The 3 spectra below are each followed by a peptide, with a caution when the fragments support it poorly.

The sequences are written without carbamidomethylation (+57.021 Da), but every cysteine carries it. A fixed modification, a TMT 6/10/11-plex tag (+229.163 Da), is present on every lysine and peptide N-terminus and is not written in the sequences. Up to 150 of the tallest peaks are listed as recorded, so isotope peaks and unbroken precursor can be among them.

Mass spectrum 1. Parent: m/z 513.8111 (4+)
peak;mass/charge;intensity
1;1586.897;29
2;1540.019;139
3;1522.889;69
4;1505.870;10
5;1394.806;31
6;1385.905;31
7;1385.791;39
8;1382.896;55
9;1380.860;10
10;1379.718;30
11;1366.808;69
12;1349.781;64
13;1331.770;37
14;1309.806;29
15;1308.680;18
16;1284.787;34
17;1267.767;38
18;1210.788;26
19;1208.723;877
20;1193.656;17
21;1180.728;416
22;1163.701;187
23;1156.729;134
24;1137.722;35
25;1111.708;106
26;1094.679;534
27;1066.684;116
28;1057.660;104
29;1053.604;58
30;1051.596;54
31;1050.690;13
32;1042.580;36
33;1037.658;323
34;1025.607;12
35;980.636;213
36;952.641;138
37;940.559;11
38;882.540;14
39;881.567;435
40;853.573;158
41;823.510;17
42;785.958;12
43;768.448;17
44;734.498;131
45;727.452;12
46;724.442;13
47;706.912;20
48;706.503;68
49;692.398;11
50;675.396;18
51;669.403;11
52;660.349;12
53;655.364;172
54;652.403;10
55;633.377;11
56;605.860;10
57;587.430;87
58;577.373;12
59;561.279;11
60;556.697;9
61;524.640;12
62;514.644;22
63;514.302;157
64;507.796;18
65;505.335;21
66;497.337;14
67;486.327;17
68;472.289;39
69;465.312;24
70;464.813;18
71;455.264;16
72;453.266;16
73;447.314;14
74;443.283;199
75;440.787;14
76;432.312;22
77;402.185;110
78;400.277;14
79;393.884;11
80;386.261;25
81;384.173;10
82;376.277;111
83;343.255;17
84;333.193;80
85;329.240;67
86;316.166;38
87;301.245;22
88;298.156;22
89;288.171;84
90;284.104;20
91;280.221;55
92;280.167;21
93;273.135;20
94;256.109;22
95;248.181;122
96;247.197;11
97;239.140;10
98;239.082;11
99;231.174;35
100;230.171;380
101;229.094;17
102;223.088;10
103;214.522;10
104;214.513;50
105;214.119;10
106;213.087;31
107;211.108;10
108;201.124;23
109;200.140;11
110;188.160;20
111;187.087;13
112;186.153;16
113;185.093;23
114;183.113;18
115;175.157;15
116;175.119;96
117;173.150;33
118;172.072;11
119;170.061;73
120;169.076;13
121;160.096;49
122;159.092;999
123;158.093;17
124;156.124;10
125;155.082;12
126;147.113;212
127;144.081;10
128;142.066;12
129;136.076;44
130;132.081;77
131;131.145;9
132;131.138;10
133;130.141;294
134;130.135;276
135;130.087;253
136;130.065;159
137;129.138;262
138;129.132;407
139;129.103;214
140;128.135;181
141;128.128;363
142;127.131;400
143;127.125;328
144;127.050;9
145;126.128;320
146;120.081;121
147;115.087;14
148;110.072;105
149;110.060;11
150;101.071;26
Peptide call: VNPDLQVEVKPSIR (90%)
Mass error: +0.4 ppm
Protein: Zinc finger RNA-binding protein (ZFR, Q96KR1)
Order taken from the database: P3-D4, V9-K10, P11-I13
Marked peaks: [(101.071, "Imm-Q"), (126.128, "reporter"), (127.125, "reporter"), (127.131, "reporter"), (128.128, "reporter"), (128.135, "reporter"), (129.132, "reporter"), (129.138, "reporter"), (130.135, "reporter"), (130.141, "reporter"), (131.138, "reporter"), (131.145, "reporter"), (158.093, "y1-NH3"), (175.119, "y1"), (230.171, "whole tag"), (231.174, "whole tag iso1"), (301.245, "a1"), (329.240, "b1"), (443.283, "b2"), (455.264, "y4-NH3"), (464.813, "y6(2+)"), (472.289, "y4"), (655.364, "b4"), (768.448, "b5"), (1057.660, "y7"), (1156.729, "y8"), (1267.767, "y9-NH3"), (1284.787, "y9")]

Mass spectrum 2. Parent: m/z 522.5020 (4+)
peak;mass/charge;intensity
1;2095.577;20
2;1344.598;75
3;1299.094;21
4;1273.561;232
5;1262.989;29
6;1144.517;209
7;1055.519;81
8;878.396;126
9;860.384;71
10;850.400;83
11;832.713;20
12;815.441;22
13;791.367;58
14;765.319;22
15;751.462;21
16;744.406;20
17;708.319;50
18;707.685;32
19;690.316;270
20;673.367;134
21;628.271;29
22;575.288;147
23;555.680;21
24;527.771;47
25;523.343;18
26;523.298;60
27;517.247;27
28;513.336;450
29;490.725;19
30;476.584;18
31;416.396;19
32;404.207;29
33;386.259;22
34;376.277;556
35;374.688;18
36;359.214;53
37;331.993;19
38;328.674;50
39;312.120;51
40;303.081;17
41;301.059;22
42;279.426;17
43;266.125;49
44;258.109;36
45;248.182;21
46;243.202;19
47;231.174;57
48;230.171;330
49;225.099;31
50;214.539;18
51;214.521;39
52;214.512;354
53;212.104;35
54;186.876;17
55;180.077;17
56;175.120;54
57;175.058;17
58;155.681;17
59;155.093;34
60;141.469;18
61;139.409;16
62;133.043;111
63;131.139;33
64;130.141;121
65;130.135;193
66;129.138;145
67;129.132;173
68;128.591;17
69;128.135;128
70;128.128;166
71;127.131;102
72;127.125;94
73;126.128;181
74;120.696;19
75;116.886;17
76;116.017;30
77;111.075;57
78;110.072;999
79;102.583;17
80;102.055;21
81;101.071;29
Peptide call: TVEEIEACM[Oxidation]AGCDK (55%)
Marked peaks: [(102.055, "Imm-E"), (126.128, "reporter"), (127.125, "reporter"), (127.131, "reporter"), (128.128, "reporter"), (128.135, "reporter"), (129.132, "reporter"), (129.138, "reporter"), (130.135, "reporter"), (130.141, "reporter"), (131.139, "reporter"), (133.043, "Imm-C(cam)"), (230.171, "whole tag"), (231.174, "whole tag iso1"), (376.277, "y1")]

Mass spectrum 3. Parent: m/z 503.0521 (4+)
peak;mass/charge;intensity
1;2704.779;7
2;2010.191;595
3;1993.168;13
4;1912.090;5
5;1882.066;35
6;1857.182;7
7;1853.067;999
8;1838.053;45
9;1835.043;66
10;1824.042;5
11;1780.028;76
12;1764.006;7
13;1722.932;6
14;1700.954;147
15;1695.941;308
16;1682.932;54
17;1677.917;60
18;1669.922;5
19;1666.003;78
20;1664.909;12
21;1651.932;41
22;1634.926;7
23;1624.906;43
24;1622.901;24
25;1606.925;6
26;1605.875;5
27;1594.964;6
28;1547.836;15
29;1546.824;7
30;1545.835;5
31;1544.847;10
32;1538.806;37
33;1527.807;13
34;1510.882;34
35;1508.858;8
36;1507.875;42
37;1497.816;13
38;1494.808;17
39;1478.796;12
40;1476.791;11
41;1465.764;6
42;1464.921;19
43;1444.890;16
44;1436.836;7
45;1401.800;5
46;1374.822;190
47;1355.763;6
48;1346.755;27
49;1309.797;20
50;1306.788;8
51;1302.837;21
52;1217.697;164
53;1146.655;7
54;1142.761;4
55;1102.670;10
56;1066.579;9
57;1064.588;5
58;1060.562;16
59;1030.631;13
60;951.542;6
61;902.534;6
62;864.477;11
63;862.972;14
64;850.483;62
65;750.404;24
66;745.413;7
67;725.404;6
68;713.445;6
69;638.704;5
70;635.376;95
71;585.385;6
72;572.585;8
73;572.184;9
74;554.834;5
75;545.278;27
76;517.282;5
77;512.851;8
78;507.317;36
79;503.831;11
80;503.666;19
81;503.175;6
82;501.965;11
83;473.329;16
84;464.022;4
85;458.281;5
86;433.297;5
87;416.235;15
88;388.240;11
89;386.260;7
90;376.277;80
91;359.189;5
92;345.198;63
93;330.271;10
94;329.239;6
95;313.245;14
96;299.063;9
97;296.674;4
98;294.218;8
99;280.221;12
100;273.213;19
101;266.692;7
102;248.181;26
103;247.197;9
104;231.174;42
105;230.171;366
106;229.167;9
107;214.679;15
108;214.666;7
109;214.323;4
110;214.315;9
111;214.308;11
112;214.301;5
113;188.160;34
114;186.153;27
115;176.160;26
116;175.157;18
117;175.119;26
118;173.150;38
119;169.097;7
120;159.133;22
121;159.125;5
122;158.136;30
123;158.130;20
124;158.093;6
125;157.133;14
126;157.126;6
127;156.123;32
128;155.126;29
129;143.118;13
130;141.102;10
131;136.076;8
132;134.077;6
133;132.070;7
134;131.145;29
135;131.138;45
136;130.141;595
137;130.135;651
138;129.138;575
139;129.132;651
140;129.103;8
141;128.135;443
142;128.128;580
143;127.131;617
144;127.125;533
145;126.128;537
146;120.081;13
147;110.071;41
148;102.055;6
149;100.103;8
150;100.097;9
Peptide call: DAEKKDQMK (90%)
Mass error: -0.3 ppm
Protein: Protein flightless-1 homolog (FLII, Q13045)
Order taken from the database: none
Marked peaks: [(102.055, "Imm-E"), (126.128, "reporter"), (127.125, "reporter"), (127.131, "reporter"), (128.128, "reporter"), (128.135, "reporter"), (129.132, "reporter"), (129.138, "reporter"), (130.135, "reporter"), (130.141, "reporter"), (131.138, "reporter"), (131.145, "reporter"), (230.171, "whole tag"), (231.174, "whole tag iso1"), (345.198, "b1"), (376.277, "y1"), (388.240, "a2"), (416.235, "b2"), (507.317, "y2"), (517.282, "a3"), (545.278, "b3"), (635.376, "y3"), (750.404, "y4"), (902.534, "b4"), (1374.822, "b6"), (1464.921, "y6")]

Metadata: Sample species: Homo sapiens. Proteins were cut into peptides with trypsin. Recorded on Q Exactive HF-X. Multiply charged fragments may be listed at their singly charged m/z, since the data were charge-deconvoluted.